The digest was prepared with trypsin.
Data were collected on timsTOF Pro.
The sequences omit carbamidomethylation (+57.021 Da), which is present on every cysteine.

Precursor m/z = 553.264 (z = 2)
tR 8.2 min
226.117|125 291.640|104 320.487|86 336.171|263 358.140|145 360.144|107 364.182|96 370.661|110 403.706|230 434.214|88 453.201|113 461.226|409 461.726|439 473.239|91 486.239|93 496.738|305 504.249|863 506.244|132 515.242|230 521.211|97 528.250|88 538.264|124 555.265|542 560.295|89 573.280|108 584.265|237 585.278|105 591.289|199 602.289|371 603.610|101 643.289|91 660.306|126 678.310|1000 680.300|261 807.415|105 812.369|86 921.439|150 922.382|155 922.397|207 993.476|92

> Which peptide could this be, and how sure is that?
{"(ac)-AADKSSPMEK": 0.99}

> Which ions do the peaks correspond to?
403.706 = y7++ | 461.226 = y8++ | 461.726 = y8++ 13C | 486.239 = y4-H2O | 496.738 = y9++ | 504.249 = y4 | 515.242 = b5 | 573.280 = y5-H2O | 584.265 = b6-H2O | 591.289 = y5 | 602.289 = b6 | 660.306 = y6-H2O | 678.310 = y6 | 812.369 = b8-H2O | 921.439 = y8